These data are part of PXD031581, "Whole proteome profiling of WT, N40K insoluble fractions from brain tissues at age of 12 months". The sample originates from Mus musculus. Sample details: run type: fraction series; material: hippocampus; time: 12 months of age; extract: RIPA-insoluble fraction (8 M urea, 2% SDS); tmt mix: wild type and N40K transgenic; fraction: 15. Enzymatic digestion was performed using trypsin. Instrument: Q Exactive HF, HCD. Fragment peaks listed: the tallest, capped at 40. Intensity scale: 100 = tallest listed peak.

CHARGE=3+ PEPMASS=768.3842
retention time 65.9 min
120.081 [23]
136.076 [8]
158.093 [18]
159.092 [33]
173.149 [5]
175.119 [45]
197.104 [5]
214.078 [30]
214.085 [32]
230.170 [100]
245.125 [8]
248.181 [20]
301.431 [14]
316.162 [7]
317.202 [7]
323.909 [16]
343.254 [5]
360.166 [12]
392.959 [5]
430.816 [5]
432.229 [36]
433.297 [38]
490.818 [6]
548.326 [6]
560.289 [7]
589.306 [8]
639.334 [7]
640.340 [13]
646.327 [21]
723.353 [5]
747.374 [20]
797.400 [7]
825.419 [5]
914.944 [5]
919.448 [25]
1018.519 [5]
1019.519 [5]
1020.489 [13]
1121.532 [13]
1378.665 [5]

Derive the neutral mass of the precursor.
The calculation (m/z − 1.00728) × 3 returns 2302.131 Da.

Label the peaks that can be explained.
- immonium F, 120.081
- immonium Y, 136.076
- y1-17, 158.093
- immonium W, 159.092
- y1, 175.119
- intact tag, 230.170
- y2-17, 245.125
- y3-17, 316.162
- b1, 317.202
- b2, 432.229
- b3, 560.289
- y7, 589.306
- y8, 646.327
- b4, 723.353
- y9, 747.374
- b15(2+), 914.944
- b6-17, 919.448
- b7-17, 1018.519
- b7-17 13C, 1019.519
- y11, 1020.489
- y12, 1121.532

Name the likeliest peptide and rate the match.
[+229.1629]-SDQYGRVFTSWTGGGAAASR
Assignment confidence: secure, 99%

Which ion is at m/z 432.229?
That's b2 at m/z 432.229, in other words the first 2 residues (SD), charge 1+.